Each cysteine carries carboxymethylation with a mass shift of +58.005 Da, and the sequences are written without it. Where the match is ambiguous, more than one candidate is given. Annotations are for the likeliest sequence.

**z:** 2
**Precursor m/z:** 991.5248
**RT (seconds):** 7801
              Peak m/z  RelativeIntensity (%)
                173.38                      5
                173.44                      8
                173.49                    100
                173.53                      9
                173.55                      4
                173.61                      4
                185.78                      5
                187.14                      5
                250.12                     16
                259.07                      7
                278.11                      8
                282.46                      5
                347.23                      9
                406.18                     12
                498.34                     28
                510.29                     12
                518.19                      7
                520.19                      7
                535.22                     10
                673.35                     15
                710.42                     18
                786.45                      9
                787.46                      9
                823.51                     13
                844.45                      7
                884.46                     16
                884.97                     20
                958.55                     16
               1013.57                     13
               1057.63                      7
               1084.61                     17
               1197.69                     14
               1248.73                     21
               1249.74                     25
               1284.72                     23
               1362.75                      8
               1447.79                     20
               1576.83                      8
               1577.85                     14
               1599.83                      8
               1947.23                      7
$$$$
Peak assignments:
498.34 y4
710.42 y6
823.51 y7
1248.73 y11
1362.75 y12
884.46 y15++
187.14 a2
884.97 y15++ isotope
1249.74 y11 isotope
Top hit: TIPCFNPNTLLPDPLLR
Confidence in the match: highly likely
Alternative assignments: none
Modifications: only the fixed ones
Calculated mass: 1981.0343 Da
Error: +0.4 ppm
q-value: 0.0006
Protein's organism: Sus scrofa
Probably co-isolated: NYQEYSLANIIYYSLK, 2+, precursor 991.50. Ions: b2 278.11, y3 347.23, y4 510.29, b4 535.22, y5 673.35, y8 1013.57, y9 1084.61, y10 1197.69, y11 1284.72, y12 1447.79, y13 1576.83

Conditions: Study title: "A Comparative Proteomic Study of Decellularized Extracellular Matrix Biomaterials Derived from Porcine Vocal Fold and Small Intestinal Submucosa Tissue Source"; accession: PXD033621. Organism: Sus scrofa. Sample conditions: material: vocal fold; treatment: decellularized. Enzyme: trypsin. MS instrument: Orbitrap Fusion.